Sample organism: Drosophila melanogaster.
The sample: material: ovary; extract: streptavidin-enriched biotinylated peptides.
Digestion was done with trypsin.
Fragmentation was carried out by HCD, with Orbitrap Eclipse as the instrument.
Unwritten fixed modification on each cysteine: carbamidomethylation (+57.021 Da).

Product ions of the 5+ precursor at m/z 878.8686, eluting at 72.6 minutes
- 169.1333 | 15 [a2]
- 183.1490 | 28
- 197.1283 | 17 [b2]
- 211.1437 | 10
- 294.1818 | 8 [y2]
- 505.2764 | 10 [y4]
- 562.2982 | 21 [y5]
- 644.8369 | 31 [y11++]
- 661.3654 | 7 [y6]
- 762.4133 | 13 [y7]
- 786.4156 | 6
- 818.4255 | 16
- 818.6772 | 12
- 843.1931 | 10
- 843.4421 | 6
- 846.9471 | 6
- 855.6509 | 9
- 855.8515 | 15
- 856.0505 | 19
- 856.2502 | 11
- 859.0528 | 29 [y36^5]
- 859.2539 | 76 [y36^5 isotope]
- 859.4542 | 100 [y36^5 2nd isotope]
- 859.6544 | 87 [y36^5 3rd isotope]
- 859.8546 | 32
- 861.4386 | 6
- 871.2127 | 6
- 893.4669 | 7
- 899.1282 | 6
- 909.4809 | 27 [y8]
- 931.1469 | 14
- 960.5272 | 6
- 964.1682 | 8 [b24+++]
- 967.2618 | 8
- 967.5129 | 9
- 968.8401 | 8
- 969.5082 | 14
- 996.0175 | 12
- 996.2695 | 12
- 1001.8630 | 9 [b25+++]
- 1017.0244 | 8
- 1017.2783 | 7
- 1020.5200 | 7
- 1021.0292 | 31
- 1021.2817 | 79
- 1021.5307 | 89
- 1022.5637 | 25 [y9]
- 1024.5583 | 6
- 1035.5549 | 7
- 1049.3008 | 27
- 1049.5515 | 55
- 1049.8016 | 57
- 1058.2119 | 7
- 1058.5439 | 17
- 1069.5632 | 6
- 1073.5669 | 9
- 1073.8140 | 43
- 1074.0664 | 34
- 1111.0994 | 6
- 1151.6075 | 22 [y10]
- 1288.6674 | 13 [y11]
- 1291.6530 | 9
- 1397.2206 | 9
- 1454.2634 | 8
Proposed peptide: VPITDNFVIERKLRQAHQIQCVEDLVHEIFTVGPNFK (90%)
PTMs: only the fixed ones | Formula: C198H313N55O56S | Calculated mass: 4389.3056 Da | Matched intensity: 39% | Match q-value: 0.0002 | Taxon: Drosophila melanogaster | Residues the ladder does not order: I3-D24, P34-N35, F36-K37